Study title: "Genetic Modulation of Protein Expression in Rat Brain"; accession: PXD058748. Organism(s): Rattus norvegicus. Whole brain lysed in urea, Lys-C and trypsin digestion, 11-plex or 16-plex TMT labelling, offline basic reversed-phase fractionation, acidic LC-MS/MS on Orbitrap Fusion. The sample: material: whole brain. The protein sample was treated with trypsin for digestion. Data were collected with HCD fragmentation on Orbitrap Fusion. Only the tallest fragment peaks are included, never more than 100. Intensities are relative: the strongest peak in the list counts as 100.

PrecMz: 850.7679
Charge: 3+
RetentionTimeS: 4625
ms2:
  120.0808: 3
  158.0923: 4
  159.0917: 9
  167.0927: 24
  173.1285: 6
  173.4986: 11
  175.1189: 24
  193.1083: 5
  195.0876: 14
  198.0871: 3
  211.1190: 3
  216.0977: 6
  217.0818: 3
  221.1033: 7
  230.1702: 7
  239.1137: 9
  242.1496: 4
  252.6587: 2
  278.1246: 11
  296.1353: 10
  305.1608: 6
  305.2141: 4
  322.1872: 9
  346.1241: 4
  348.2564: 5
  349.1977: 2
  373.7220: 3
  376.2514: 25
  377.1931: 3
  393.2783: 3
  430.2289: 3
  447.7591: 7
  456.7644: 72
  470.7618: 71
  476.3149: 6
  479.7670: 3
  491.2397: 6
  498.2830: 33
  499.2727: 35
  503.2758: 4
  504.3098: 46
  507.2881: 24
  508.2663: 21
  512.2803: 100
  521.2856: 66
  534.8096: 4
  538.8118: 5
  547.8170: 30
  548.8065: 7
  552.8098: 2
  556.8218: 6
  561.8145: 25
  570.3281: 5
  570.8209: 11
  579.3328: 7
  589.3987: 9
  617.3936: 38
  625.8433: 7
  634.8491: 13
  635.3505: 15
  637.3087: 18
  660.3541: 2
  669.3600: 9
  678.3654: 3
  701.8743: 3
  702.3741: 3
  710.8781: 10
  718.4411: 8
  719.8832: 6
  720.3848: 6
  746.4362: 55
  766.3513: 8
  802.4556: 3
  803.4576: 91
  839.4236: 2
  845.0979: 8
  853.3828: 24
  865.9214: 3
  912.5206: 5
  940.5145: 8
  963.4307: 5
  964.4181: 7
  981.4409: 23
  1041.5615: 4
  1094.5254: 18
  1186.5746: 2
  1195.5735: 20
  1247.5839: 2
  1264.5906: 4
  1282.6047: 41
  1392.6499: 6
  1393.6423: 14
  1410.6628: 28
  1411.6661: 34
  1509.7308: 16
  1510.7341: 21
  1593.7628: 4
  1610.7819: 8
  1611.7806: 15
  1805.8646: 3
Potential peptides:
- [+304.2071]-AQLEGHTVQSTLQSEEWFR (confidence 0.99)
Chemical formula: C106[13C]7H173N29[15N]2O36
Monoisotopic mass: 2549.2835 Da
Matched intensity: 78%
From protein: Neurofilament heavy polypeptide (Nefh, P16884)
Residues: 272-290
Protein's organism: Rattus norvegicus
Explained peaks:
mz,ion
175.1189,y1+
322.1872,y2+
508.2663,y3+
637.3087,y4+
766.3513,y5+
853.3828,y6+
981.4409,y7+
1094.5254,y8+
1195.5735,y9+
1282.6047,y10+
1410.6628,y11+
1509.7308,y12+
1610.7819,y13+
376.2514,b1+
504.3098,b2+
617.3936,b3+
746.4362,b4+
803.4576,b5+
940.5145,b6+
470.7618,b6++
1041.5615,b7+
521.2856,b7++
570.8209,b8++
634.8491,b9++
678.3654,b10++
158.0923,y1-NH3+
305.1608,y2-NH3+
491.2397,y3-NH3+
963.4307,y7-H2O+
964.4181,y7-NH3+
1264.5906,y10-H2O+
1392.6499,y11-H2O+
1393.6423,y11-NH3+
1593.7628,y13-NH3+
512.2803,b7-H2O++
561.8145,b8-H2O++
625.8433,b9-H2O++
669.3600,b10-H2O++
719.8832,b11-H2O++
348.2564,a1+
476.3149,a2+
589.3987,a3+
718.4411,a4+
912.5206,a6+
845.0979,precursor-NH3+++
167.0927,int. GH-CO
195.0876,int. GH
198.0871,int. QS-H2O
211.1190,int. HT-CO
216.0977,int. QS
217.0818,int. SE
221.1033,int. HT-H2O
239.1137,int. HT
242.1496,int. QL
278.1246,int. GHT-H2O
296.1353,int. GHT
346.1241,int. SEE
430.2289,int. QSTL
120.0808,imm. F
159.0917,imm. W
305.2141,tag ion
635.3505,b9++ isotope
720.3848,b11-H2O++ isotope
1411.6661,y11+ isotope
1510.7341,y12+ isotope
1611.7806,y13+ isotope